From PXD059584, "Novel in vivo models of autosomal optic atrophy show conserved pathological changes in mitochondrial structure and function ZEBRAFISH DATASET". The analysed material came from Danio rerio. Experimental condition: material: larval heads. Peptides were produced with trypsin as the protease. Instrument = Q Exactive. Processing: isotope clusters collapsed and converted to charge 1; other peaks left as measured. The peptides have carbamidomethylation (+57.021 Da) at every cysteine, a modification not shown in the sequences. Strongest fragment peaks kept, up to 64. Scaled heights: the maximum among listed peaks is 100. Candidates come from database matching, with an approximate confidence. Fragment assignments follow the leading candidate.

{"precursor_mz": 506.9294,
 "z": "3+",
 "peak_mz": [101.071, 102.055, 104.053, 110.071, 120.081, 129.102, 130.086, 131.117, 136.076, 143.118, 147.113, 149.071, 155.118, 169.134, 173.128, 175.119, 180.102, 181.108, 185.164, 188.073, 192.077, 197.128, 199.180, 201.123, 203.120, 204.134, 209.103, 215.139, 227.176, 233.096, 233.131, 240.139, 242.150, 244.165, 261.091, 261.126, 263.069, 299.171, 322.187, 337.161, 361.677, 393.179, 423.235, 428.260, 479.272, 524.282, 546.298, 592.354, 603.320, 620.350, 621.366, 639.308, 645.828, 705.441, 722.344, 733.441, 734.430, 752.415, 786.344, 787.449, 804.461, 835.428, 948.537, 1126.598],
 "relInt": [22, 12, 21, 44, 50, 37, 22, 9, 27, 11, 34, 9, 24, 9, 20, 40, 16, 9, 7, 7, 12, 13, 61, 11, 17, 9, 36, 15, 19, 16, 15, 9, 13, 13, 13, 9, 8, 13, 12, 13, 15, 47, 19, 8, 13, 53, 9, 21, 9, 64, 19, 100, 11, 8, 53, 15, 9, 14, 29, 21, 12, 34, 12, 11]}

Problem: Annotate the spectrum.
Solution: 175.119 is y1 +R, 322.187 is y2 +F, 423.235 is y3 +T, 524.282 is y4 +T, 639.308 is y5 +D, 786.344 is y6 +M[Oxidation], 209.103 is b2 +AH, 337.161 is b3 +Q, 620.350 is b6 +GLL, 733.441 is b7 +L, 722.344 is y6-CH4SO, 835.428 is y7-CH4SO, 603.320 is b6-NH3, 181.108 is a2, 592.354 is a6, 705.441 is a7, 299.171 is int(QGL), 101.071 is imm Q, 104.053 is imm M, 110.071 is imm H, 120.081 is imm F

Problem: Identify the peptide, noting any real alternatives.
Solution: AHQGLLLM[Oxidation]DTTFR
ID confidence: 0.99

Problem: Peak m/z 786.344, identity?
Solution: m/z 786.344 is y6: the last 6 residues (MDTTFR), charge 1+.